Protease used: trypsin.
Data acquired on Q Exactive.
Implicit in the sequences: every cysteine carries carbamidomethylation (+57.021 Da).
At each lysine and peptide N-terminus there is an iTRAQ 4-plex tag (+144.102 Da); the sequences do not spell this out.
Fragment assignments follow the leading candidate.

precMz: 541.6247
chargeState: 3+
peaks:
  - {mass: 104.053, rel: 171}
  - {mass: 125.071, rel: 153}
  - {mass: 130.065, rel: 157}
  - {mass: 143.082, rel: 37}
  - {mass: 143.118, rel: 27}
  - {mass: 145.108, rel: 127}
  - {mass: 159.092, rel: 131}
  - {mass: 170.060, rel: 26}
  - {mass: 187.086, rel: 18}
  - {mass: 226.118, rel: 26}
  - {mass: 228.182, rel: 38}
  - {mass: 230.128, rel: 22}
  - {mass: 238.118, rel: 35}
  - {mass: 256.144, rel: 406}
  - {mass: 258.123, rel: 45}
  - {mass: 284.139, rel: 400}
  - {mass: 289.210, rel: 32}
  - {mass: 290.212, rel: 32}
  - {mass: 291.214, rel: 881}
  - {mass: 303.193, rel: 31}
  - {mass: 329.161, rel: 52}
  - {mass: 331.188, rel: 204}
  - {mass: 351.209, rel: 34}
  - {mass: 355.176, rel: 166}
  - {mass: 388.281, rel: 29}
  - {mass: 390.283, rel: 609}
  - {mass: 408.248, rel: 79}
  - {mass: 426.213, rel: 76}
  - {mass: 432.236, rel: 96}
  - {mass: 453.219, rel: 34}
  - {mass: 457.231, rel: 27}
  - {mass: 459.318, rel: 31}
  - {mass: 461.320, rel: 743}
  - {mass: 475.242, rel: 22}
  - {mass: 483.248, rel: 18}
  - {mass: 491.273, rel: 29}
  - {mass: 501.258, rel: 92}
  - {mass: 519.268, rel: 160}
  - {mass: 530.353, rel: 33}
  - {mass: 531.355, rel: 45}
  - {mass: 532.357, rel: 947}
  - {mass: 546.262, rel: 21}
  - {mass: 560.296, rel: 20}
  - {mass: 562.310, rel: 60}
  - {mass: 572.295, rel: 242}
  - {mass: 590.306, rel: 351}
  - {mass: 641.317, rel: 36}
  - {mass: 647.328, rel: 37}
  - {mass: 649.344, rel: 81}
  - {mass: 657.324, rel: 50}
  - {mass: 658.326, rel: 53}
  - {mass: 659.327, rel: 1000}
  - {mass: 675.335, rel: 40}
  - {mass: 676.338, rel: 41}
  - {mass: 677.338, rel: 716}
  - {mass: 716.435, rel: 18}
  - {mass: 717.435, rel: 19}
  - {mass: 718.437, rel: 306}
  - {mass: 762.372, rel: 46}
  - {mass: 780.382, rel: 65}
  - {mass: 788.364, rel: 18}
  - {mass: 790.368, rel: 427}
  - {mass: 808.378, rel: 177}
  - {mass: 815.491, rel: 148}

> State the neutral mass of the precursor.
The neutral mass is 1621.852 Da, from (m/z − 1.00728) × 3.

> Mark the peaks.
291.214 → y1 +K
390.283 → y2 +V
461.320 → y3 +A
532.357 → y4 +A
718.437 → y5 +W
815.491 → y6 +P
408.248 → y6 2+
331.188 → b1 +W
432.236 → b2 +T
519.268 → b3 +S
590.306 → b4 +A
677.338 → b5 +S
808.378 → b6 +M
351.209 → y5-NH3 2+
501.258 → b3-H2O
572.295 → b4-H2O
659.327 → b5-H2O
790.368 → b6-H2O
303.193 → a1
491.273 → a3
562.310 → a4
649.344 → a5
780.382 → a6
143.082 → internal AA
230.128 → internal WA-CO
256.144 → internal PW-CO
258.123 → internal WA
284.139 → internal PW
329.161 → internal WAA
355.176 → internal PWA
426.213 → internal PWAA
104.053 → M immonium
159.092 → W immonium
145.108 → intact tag

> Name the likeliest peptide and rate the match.
WTSASMPWAAVK
Confidence: very high, 99%

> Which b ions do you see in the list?
b1, b2, b3, b4, b5 and b6.

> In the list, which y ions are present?
y1, y2, y3, y4, y5 and y6.

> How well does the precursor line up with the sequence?
The calculated m/z is 541.6249, so the error is -0.5 ppm.

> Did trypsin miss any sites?
Count: 0.